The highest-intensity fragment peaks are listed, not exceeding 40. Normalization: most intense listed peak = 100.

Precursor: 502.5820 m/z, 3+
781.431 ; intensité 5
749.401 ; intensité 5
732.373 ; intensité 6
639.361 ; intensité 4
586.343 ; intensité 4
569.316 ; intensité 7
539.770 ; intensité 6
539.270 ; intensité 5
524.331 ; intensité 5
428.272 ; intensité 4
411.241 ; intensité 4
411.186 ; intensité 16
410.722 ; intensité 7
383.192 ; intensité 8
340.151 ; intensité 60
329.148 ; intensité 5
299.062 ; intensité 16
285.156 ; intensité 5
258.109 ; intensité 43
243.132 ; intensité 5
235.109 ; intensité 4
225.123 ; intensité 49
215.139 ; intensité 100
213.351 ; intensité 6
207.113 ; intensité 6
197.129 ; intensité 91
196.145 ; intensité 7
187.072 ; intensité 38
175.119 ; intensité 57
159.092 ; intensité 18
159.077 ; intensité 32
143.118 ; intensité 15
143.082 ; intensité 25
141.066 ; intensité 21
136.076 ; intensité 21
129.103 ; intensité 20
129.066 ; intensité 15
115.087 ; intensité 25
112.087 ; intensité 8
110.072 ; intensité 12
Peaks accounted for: 175.119 y(1) | 428.272 y(3) | 586.343 y(5) | 749.401 y(6) | 410.722 y(7)²⁺ | 539.270 y(10)²⁺ | 243.132 b(2) | 411.241 y(3)-NH3 | 569.316 y(5)-NH3 | 285.156 y(5)-NH3²⁺ | 732.373 y(6)-NH3 | 225.123 b(2)-H2O | 340.151 b(3)-H2O | 411.186 b(4)-H2O | 215.139 a(2) | 115.087 int AA-CO | 141.066 int GT-H2O | 143.082 int AA | 159.077 int GT | 187.072 int DA | 258.109 int DAA | 112.087 R-NH3 immonium | 136.076 Y immonium | 539.770 y(10)²⁺+i
Assignment: ELDAAADAYGTPRR (prob. 99%)
PTMs: none; Chemical formula: C63H100N20O23; Monoisotopic mass: 1504.7270 Da; Precursor error: -1.9 ppm; Explained intensity: 70%; Cleavages seen: 7 of 13; Stretches of unproven order: E1-L2, D3-A4, A5-D7, G10-T11, P12-R13

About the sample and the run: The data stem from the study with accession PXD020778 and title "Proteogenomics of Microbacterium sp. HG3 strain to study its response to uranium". The sample derives from Microbacterium sp. Conditions of this sample: strain: HG3. Proteolysis: trypsin. The mass spectrometer used for acquisition was Q Exactive HF.